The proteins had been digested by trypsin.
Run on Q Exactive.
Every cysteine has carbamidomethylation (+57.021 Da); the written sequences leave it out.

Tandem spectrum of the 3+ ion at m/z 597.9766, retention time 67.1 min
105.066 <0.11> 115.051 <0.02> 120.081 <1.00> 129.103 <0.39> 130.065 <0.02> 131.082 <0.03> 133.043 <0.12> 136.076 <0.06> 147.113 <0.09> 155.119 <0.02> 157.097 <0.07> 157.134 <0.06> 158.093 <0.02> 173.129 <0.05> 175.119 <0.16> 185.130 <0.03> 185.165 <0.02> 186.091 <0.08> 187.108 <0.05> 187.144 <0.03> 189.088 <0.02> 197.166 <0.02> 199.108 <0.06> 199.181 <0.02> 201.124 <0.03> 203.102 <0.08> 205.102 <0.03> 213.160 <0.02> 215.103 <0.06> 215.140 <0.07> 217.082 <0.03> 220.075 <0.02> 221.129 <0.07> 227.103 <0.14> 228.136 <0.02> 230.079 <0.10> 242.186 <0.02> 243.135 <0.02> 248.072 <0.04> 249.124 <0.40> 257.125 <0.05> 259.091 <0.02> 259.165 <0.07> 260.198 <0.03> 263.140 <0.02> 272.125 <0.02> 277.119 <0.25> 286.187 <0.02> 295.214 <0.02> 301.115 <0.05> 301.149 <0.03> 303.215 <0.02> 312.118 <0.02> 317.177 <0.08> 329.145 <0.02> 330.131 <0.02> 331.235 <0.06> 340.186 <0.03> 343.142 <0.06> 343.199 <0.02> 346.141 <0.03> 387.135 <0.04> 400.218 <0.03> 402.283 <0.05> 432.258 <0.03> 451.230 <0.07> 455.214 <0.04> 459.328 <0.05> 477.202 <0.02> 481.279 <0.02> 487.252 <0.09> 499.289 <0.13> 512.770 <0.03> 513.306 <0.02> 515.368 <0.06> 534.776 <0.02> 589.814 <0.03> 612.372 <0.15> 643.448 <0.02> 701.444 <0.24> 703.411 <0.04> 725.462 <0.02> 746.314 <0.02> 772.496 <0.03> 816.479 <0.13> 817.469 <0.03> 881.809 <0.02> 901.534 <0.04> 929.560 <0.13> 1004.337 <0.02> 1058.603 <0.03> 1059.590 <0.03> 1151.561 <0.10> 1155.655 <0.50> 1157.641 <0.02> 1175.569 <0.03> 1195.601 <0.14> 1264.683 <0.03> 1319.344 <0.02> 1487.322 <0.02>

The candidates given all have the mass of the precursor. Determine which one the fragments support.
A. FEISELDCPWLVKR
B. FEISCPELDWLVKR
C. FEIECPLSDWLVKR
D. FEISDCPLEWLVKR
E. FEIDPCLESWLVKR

B, sequence FEISCPELDWLVKR. Matching b and y ions: 6 for A, 10 for B, 7 for C, 6 for D and 6 for E.

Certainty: 0.90
Next best: FEISCPELDWIVKR (prob. 0.10)
Fragment assignments for the first candidate: 120.081: Imm-F, 133.043: Imm-C(cam), 158.093: y1-NH3, 173.129: internal IS-CO, 175.119: y1, 185.165: internal LV-CO, 199.108: internal PE-CO, 201.124: internal IS, 213.160: internal LV, 215.140: internal EI-CO, 220.075: internal SC-CO, 227.103: internal PE, 243.135: internal EI, 248.072: internal SC, 249.124: a2, 277.119: b2, 286.187: y2-NH3, 303.215: y2, 340.186: internal PEL, 387.135: internal CPE, 402.283: y3, 455.214: internal PELD, 515.368: y4, 701.444: y5, 816.479: y6, 929.560: y7, 1058.603: y8, 1155.655: y9
Likely interfering peptide: GVDKVIIAGGDVDTFEEAIKALK (4+, m/z 597.83): 147.113: y1, 157.097: b2, 260.198: y2, 272.125: b3, 331.235: y3, 400.218: b4, 459.328: y4, 499.289: b5, 612.372: b6, 643.448: y6, 725.462: b7, 772.496: y7, 901.534: y8, 1264.683: y11